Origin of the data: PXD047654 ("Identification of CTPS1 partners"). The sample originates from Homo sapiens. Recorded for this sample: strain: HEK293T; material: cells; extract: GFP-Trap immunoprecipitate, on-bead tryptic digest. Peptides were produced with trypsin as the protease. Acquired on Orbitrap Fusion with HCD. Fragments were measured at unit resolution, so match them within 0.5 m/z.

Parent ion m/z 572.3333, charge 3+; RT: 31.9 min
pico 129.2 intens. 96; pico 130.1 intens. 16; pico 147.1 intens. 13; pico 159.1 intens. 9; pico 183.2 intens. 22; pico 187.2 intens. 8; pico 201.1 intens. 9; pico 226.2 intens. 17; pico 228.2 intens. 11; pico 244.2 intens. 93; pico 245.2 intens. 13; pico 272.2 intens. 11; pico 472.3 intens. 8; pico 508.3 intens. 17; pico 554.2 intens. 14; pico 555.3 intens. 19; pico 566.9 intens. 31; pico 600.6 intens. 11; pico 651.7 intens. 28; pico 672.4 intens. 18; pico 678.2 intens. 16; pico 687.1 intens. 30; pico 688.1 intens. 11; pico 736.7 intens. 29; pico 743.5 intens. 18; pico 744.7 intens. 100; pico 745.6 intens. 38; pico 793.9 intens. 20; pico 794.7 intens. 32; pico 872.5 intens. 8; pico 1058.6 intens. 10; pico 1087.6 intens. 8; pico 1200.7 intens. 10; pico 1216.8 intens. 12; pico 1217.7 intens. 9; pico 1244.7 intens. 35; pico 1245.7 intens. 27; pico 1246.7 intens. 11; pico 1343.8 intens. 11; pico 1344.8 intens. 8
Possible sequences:
  KVWTITSVRAETVPK | 99%
PTMs: none | Formula: C78H131N21O22 | Calculated mass: 1713.9778 Da | Matched intensity: 55% | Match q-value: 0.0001 | From protein: Isoform Beta of Nucleolar and coiled-body phosphoprotein 1 (NOLC1, Q14978-2) | Species: Homo sapiens | Measured neutral mass: 1713.978 Da | Residues whose order the peaks leave open: T6-T12
Identified fragments:
y1-H2O	129.2
y1	147.1
immonium W	159.1
y2-H2O	226.2
b2	228.2
y2	244.2
y5-H2O	555.3
y12(2+)	651.7
b12-H2O(2+)	678.2
b12(2+)	687.1
b13(2+)	736.7
y13(2+)	744.7
y14(2+)	793.9
y10	1087.6
y11	1200.7